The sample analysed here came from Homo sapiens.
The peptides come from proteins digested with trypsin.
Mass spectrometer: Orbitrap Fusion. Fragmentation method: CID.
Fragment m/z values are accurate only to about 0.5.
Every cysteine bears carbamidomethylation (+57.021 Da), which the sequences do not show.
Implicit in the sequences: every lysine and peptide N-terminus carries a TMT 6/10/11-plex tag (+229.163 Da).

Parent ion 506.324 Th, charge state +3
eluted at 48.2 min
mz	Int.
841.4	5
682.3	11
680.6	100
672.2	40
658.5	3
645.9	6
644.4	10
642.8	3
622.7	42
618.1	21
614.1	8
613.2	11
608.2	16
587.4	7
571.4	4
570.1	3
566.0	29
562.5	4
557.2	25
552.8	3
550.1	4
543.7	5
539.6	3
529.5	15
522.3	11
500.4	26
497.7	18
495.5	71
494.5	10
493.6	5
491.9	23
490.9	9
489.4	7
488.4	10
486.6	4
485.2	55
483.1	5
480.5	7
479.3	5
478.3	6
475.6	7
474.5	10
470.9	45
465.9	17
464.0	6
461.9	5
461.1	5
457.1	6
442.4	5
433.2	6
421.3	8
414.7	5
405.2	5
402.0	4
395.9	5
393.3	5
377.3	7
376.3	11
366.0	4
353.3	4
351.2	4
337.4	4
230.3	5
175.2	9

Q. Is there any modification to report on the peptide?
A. No.

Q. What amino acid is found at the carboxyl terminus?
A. Arginine, written R.

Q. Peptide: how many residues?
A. Number of residues: 9.

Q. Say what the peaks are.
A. 175.2 = y1 | 474.5 = y4 | 465.9 = b4²⁺ | 522.3 = b5²⁺ | 566.0 = b6²⁺ | 622.7 = b7²⁺ | 672.2 = b8²⁺ | 500.4 = parent-H2O³⁺

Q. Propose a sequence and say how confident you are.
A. NKTQISLVR
Est. probability: 0.98
Other possibilities: none

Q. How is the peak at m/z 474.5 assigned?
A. What appears at m/z 474.5 is y4, namely the last 4 residues (SLVR), charge 1+.

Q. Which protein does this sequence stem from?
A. DNA-directed RNA polymerase II subunit RPB2 (POLR2B, P30876), residues 1142 to 1150.

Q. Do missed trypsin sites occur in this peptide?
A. Total missed: 1 (after K2).

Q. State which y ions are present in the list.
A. y1 and y4.